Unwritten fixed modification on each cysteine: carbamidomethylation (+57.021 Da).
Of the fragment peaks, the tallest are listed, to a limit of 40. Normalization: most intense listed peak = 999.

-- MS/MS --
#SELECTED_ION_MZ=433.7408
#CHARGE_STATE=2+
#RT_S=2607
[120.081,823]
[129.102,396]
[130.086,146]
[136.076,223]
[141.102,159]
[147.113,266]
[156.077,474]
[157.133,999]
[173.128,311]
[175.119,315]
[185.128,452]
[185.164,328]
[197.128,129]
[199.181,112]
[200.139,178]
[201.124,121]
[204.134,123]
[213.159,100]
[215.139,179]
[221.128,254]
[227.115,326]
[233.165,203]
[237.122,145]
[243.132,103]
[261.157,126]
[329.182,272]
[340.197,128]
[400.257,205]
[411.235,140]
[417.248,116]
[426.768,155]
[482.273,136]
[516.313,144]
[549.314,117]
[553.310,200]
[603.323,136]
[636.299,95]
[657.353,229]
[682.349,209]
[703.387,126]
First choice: ALEAAALAH
Confidence: 0.99
Modifications: none | Precursor error: +1.5 ppm | Source protein: MAP kinase-activated protein kinase 2 (MAPKAPK2, P49137) | Protein positions: 392-400 | Species: Homo sapiens | Measured neutral mass: 865.467 Da
Peak identities: 157.133 [a2] | 156.077 [y1] | 185.128 [b2] | 227.115 [y2] | 682.349 [y7] | 553.310 [y6] | 411.235 [y4] | 482.273 [y5] | 340.197 [y3]

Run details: This sample is of Homo sapiens origin. The sample: strain: SUM159; material: cancer cells; resistance: MZ1-resistant; extract: total proteome. Proteolysis: trypsin. Ion dissociation was performed by HCD.